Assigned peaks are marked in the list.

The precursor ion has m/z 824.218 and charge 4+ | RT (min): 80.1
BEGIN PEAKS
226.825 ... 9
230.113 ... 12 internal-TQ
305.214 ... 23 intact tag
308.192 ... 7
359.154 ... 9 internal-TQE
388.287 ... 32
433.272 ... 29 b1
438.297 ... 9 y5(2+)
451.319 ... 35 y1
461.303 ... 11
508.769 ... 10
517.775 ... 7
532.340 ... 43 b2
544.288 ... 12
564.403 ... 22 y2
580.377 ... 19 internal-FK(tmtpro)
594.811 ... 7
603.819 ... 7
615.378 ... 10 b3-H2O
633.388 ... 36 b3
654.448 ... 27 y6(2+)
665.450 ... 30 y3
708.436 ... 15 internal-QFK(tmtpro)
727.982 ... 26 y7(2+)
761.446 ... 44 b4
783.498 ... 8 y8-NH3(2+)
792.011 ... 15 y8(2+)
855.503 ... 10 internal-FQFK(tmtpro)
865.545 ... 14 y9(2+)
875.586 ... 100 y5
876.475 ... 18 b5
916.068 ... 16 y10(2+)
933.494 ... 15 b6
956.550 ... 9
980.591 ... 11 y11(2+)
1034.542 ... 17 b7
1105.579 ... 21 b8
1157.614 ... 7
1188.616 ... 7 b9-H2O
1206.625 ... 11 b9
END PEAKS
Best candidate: (tmtpro)-QVTQN(deam)GTATQETFQFK(tmtpro)PLTLK(tmtpro) - 98%
Modifications: a TMTpro tag on the N-terminus, deamidation on N5, a TMTpro tag on K16 and a TMTpro tag on K21
Elemental formula: C130[13C]21H244N30[15N]6O44
Calculated mass: 3292.8489 Da
Bond coverage: 19 of 20
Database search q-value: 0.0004
Protein match: Fimbrial assembly protein (pilQ, Q6MPI6)
Taxon: Bdellovibrio bacteriovorus
Measured neutral mass: 3292.843 Da
Order taken from the database: P17-L18

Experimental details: enzyme=trypsin. These spectra were measured on Orbitrap Fusion Lumos.